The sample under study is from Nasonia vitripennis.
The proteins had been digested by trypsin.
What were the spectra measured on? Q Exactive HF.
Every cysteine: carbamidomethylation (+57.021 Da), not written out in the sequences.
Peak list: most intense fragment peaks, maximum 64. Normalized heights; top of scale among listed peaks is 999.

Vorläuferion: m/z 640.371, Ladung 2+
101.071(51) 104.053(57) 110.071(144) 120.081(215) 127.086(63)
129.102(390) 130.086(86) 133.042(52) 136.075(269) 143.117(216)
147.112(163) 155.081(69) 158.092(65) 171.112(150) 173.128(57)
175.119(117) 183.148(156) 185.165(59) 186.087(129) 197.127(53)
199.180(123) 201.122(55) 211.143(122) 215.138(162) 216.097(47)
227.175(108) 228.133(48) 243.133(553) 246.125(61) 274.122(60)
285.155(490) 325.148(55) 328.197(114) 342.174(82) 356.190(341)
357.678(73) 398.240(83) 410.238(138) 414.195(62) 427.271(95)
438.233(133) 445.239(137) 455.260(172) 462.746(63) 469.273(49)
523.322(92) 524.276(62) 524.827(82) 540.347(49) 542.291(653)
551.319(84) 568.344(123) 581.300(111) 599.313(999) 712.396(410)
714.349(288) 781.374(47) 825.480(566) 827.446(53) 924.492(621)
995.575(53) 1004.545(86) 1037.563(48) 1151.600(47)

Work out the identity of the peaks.
int GP-CO 127.086
y1-H2O 129.102
y1-NH3 130.086
a2 143.117
y1 147.112
int GP 155.081
int NA-CO 158.092
b2 171.112
int NA 186.087
int LL-CO 199.180
int LL 227.175
int IN 228.133
b3 285.155
a4 328.197
b4 356.190
int INAV 398.240
b5-NH3 438.233
y5 445.239
b5 455.260
y6-H2O 524.276
a6 540.347
y6 542.291
b6-NH3 551.319
b6 568.344
y7-H2O 581.300
y7 599.313
y8 712.396
y9 825.480

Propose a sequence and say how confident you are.
GINAVLLGPPGSGK
Estimated confidence: almost certain